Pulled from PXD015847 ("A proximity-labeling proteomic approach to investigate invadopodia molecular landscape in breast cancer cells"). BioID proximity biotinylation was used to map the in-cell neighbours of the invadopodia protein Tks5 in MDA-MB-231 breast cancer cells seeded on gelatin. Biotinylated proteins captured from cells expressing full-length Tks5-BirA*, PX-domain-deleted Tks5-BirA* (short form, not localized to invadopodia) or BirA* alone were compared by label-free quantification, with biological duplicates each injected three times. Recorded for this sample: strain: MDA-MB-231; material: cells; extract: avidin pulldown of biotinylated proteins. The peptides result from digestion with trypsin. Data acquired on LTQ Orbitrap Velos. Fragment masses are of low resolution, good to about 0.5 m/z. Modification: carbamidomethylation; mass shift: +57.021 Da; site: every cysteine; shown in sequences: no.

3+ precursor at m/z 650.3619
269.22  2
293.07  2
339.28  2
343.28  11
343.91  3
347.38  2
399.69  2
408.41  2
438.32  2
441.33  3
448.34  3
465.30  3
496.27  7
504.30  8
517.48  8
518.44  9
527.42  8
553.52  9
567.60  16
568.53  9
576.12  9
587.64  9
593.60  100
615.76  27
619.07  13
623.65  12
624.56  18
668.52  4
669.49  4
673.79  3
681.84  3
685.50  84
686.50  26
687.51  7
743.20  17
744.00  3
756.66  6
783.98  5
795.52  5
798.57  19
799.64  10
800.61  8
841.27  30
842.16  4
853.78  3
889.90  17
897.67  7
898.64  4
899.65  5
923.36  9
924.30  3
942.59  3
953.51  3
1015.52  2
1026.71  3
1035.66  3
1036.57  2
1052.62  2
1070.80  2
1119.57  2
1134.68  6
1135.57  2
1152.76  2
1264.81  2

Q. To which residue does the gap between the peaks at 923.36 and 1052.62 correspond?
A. It works out to 129.26, which fits glutamate (E) (residue mass 129.04).

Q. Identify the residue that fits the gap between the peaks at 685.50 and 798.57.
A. Difference 113.07, in line with leucine or isoleucine (L/I) (residue mass 113.08).

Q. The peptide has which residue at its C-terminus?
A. K (lysine).

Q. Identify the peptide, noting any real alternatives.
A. NGPPVSDQKEVLPAGVTIK - 99%

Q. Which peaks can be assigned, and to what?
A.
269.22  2 [b3]
293.07  2 [?]
339.28  2 [?]
343.28  11 [y3-H2O or y7++]
343.91  3 [?]
347.38  2 [?]
399.69  2 [?]
408.41  2 [?]
438.32  2 [?]
441.33  3 [?]
448.34  3 [b5-NH3]
465.30  3 [b5]
496.27  7 [?]
504.30  8 [?]
517.48  8 [y5]
518.44  9 [?]
527.42  8 [?]
553.52  9 [?]
567.60  16 [b11-H2O++]
568.53  9 [?]
576.12  9 [b11++]
587.64  9 [?]
593.60  100 [y17+++]
615.76  27 [?]
619.07  13 [?]
623.65  12 [?]
624.56  18 [?]
668.52  4 [y7-NH3]
669.49  4 [?]
673.79  3 [?]
681.84  3 [?]
685.50  84 [y7]
686.50  26 [y7 isotope]
687.51  7 [?]
743.20  17 [y14++]
744.00  3 [?]
756.66  6 [?]
783.98  5 [?]
795.52  5 [b8]
798.57  19 [y8]
799.64  10 [y8 isotope]
800.61  8 [?]
841.27  30 [y16++]
842.16  4 [?]
853.78  3 [?]
889.90  17 [y17++]
897.67  7 [y9]
898.64  4 [y9 isotope]
899.65  5 [?]
923.36  9 [b9]
924.30  3 [b9 isotope]
942.59  3 [?]
953.51  3 [?]
1015.52  2 [?]
1026.71  3 [y10]
1035.66  3 [?]
1036.57  2 [?]
1052.62  2 [b10]
1070.80  2 [?]
1119.57  2 [?]
1134.68  6 [?]
1135.57  2 [?]
1152.76  2 [?]
1264.81  2 [?]

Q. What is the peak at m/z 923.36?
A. m/z 923.36 is b9: the first 9 residues (NGPPVSDQK), charge 1+.

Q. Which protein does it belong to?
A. Nuclear factor of activated T-cells, cytoplasmic 2 (NFATC2, Q13469), residues 877 to 895.

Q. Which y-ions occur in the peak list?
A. y5, y7, y8, y9, y10, y14, y16 and y17.